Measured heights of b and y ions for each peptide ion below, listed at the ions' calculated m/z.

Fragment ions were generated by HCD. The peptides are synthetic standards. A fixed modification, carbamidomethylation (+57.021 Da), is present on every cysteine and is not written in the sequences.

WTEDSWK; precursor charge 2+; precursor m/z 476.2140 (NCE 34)
147.113 89 y1+
288.134 8 b2+
333.192 50 y2+
420.224 47 y3+
535.251 36 y4+
664.294 59 y5+
765.341 100 y6+

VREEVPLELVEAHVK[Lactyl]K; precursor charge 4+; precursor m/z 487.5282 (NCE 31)
147.113 45 y1+
256.177 2 b2+
257.635 3 b4++
292.182 6 y4++
294.840 2 y7+++
307.169 2 b5++
327.700 4 y5++
347.229 10 y2+
355.695 8 b6++
385.219 6 b3+
392.222 6 y6++
441.756 26 y7++
445.594 27 y11+++
498.298 16 y8++
514.262 81 b4+
562.819 23 y9++
583.356 15 y4+
613.330 100 b5+
619.361 29 y10++
654.393 9 y5+
667.888 11 y11++
717.422 20 y12++
783.436 33 y6+
823.467 8 b7+
882.504 17 y7+
924.515 1 y15++
952.510 3 b8+
995.588 9 y8+
1065.594 1 b9+
1124.631 10 y9+
1237.715 1 y10+

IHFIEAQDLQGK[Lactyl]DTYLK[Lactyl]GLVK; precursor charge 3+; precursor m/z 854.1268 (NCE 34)
147.113 56 y1+
246.181 19 y2+
251.150 56 b2+
398.219 100 b3+
416.287 67 y4+
477.738 11 b8++
511.303 18 b4+
598.309 16 b10++
616.403 49 y5+
640.345 47 b5+
711.382 49 b6+
729.487 58 y6+
839.441 18 b7+
892.550 30 y7+
954.468 92 b8+
993.598 44 y8+
1067.552 63 b9+
1108.625 77 y9+
1195.611 21 b10+
1252.632 17 b11+
1308.741 14 y10+
1365.762 68 y11+
1567.775 15 b13+

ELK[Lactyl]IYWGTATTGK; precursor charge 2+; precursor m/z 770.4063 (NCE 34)
147.113 23 y1+
204.134 21 y2+
243.134 9 b2+
305.182 24 y3+
406.230 34 y4+
443.250 61 b3+
477.267 24 y5+
578.314 13 y6+
635.336 60 y7+
821.415 63 y8+
984.479 100 y9+
1097.563 41 y10+